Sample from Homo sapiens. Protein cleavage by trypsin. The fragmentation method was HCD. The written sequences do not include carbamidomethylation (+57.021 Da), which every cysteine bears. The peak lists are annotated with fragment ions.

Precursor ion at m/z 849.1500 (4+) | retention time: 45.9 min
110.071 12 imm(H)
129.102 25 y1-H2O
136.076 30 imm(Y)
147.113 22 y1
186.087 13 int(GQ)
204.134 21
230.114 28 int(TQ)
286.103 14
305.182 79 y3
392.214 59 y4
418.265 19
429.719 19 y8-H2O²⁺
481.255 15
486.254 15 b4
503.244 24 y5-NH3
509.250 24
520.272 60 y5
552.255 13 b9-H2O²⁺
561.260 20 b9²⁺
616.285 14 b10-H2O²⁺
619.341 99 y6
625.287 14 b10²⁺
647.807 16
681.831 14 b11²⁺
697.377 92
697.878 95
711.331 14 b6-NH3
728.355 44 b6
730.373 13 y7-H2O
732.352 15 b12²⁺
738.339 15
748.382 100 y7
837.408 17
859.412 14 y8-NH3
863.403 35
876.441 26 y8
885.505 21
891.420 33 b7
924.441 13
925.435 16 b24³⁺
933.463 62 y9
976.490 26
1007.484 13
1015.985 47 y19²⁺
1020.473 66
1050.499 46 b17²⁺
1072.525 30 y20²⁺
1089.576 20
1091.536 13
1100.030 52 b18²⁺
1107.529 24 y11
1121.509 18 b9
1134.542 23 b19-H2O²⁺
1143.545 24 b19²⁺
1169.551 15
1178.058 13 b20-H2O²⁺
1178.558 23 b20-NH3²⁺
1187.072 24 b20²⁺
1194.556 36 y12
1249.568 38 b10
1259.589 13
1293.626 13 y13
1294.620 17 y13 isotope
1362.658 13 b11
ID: KDIENQYETQITQIEHEVSSSGQEVQSSAK picked at isotope +1 (confidence 90%)
Modifications: none
Chemical formula: C141H226N40O57
Share of listed intensity explained: 70%
Protein: Keratin, type I cytoskeletal 9 (KRT9, P35527)
Protein positions: 339-368
Protein's organism: Homo sapiens
Neutral mass: 3392.571 Da (M+1 peak)
Order taken from the database: K1-E4, N5-Q6, E8-T9, Q13-E17, S28-A29